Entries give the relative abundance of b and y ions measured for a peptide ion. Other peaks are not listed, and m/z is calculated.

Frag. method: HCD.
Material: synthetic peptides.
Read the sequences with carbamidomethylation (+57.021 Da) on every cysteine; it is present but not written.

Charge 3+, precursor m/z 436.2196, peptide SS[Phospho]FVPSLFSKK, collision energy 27
147.113: 7% y1
255.038: 3% b2
255.158: 23% y4²⁺
275.208: 5% y2
311.700: 9% y5²⁺
362.240: 29% y3
402.106: 3% b3
403.742: 72% y7²⁺
453.276: 13% y8²⁺
501.174: 11% b4
509.308: 100% y4
622.392: 20% y5
685.259: 3% b6
709.424: 16% y6
806.477: 63% y7

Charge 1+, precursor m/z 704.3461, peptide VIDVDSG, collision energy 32
163.071: 4% y2
213.160: 31% b2
278.098: 10% y3
328.187: 100% b3
427.255: 6% b4
542.282: 3% b5
605.278: 2% y6

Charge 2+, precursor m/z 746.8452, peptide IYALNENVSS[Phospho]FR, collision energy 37
175.119: 47% y1
277.155: 100% b2
322.187: 25% y2
348.192: 34% b3

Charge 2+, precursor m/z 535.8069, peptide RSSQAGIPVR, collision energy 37
175.119: 100% y1
244.140: 3% b2
265.638: 3% b5²⁺
294.148: 6% b6²⁺
331.172: 2% b3
350.690: 3% b7²⁺
371.240: 22% y3
399.217: 2% b8²⁺
459.231: 4% b4
484.324: 2% y4
530.268: 2% b5
541.346: 13% y5
587.290: 29% b6
612.383: 15% y6
700.374: 60% b7
740.441: 6% y7
797.426: 4% b8
827.473: 19% y8
896.495: 27% b9
914.505: 36% y9

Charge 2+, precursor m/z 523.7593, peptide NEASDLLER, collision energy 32
175.119: 14% y1
244.093: 49% b2
304.162: 12% y2
315.130: 17% b3
417.246: 21% y3
530.330: 32% y4
645.357: 19% y5
732.389: 65% y6
803.426: 100% y7
932.468: 5% y8

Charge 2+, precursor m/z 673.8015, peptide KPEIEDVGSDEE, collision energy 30
148.060: 100% y1
226.155: 15% b2
277.103: 26% y2
355.198: 3% b3
392.130: 14% y3
434.724: 8% b8²⁺
468.282: 20% b4
479.162: 5% y4
535.754: 24% b10²⁺
536.183: 12% y5
597.324: 21% b5
600.275: 13% b11²⁺
635.252: 5% y6
712.351: 42% b6
811.420: 92% b7
868.441: 37% b8
955.473: 41% b9
1070.500: 76% b10
1199.543: 41% b11